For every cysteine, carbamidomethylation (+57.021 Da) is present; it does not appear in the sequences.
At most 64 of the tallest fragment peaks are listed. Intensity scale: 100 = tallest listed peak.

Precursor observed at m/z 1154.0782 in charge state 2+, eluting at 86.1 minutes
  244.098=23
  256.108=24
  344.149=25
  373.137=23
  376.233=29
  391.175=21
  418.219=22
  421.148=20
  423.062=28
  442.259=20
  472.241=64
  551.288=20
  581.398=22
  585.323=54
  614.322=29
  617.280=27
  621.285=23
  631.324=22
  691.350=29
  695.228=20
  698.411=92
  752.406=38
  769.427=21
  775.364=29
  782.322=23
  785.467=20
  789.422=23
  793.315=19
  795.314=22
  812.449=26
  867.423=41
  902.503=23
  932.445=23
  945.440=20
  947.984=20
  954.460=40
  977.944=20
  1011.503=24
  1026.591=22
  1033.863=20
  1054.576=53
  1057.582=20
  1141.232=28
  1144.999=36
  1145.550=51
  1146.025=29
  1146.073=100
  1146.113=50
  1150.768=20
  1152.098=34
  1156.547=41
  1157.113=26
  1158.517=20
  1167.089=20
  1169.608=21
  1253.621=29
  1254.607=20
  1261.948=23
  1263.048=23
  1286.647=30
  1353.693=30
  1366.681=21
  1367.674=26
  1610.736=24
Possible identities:
1. KLDDIINELNNASDLESTFR (confidence 0.90)
Modified residues: none; Chemical formula: C98H159N27O37; Theoretical neutral mass: 2306.1390 Da; Error: +1.2 ppm; Cleavages seen: 9 of 19; Neutral mass: 2306.142 Da
Fragment ions: 472.241 = b4 | 585.323 = b5 | 698.411 = b6 | 752.406 = y6 | 812.449 = b7 | 867.423 = y7 | 954.460 = y8 | 1026.591 = a9 | 1054.576 = b9 | 1145.550 = precursor-NH3++ | 1353.693 = b12 | 1366.681 = y12 | 1367.674 = y12 isotope

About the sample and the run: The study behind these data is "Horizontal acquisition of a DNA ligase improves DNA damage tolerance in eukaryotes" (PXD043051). The biological material was derived from Adineta vaga. Conditions of this sample: material: whole animal soluble protein extract. For digestion, trypsin was used. MS/MS acquired on timsTOF Pro.